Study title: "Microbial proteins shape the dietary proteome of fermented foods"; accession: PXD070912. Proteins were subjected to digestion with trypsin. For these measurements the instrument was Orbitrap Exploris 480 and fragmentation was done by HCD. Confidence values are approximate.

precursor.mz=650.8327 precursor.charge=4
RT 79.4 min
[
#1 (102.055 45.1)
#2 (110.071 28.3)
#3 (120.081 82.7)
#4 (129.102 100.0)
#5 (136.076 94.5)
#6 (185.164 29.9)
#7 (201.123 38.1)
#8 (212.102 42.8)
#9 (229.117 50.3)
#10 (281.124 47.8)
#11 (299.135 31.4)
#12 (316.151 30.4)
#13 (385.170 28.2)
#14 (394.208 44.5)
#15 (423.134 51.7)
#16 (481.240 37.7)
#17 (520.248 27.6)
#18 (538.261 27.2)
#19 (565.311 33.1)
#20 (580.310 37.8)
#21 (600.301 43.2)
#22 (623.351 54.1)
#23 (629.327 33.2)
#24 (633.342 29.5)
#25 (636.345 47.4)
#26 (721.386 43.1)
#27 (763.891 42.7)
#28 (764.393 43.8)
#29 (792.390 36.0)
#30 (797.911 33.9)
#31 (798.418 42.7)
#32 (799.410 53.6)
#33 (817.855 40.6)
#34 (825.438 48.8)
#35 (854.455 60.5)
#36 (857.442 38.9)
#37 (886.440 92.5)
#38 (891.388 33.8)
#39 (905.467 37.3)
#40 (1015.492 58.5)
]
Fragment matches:
825.438 → y_7+
600.301 → y_10++
763.891 → y_13++
905.467 → y_16++
136.076 → immonium Y
764.393 → y_13++ 13C
Leading candidate: SNKINAYPSVDLVMDKPNGPVWR
How sure: 60%
Neutral mass: 2599.302 Da